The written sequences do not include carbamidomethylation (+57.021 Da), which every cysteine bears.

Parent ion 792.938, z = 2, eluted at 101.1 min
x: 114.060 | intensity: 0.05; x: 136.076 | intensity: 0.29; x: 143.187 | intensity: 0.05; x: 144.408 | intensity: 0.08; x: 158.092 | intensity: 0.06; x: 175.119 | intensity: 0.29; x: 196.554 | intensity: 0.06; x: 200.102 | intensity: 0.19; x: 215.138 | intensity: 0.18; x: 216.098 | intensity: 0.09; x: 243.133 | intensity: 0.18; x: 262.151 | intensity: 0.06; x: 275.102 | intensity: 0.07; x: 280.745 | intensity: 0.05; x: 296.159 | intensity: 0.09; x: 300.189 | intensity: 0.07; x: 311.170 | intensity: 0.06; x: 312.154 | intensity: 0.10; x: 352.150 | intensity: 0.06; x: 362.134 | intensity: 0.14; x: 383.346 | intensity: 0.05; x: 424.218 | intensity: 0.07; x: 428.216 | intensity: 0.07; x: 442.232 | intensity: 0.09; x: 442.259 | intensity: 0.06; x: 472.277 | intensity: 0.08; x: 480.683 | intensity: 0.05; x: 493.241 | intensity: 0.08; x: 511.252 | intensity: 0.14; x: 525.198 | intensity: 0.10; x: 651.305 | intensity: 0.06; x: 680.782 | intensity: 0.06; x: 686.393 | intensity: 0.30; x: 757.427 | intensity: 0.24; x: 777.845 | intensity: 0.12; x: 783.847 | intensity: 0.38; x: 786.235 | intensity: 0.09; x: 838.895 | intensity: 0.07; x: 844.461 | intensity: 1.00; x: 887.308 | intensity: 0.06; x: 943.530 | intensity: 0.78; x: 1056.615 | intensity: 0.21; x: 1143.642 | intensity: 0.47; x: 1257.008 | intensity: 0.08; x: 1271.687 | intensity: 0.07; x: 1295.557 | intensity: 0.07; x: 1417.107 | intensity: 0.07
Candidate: ELAQSLVSAGNGLGIR (confident, 99%)
Modified residues: none
Chemical formula: C67H117N21O23
Explained intensity: 62%
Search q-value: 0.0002
Protein: Thymidine phosphorylase (TYMP, A0A671W9R7)
Protein positions: 274-289
Organism: Sparus aurata
Measured neutral mass: 1583.861 Da
Order not fixed by the main ion series: E1-L2, A3-Q4, G10-I15
Peak labels: y1-NH3 = 158.092 | y1 = 175.119 | internal-AQ = 200.102 | a2 = 215.138 | internal-QS = 216.098 | b2 = 243.133 | b3-H2O = 296.159 | internal-SLV = 300.189 | b4-H2O = 424.218 | b4 = 442.232 | b5-H2O = 511.252 | y7 = 686.393 | y8 = 757.427 | y9 = 844.461 | y10 = 943.530 | y11 = 1056.615 | y12 = 1143.642

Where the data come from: The sample was taken from Sparus aurata. Peptides were produced with trypsin as the protease. The mass spectrometer was Q Exactive.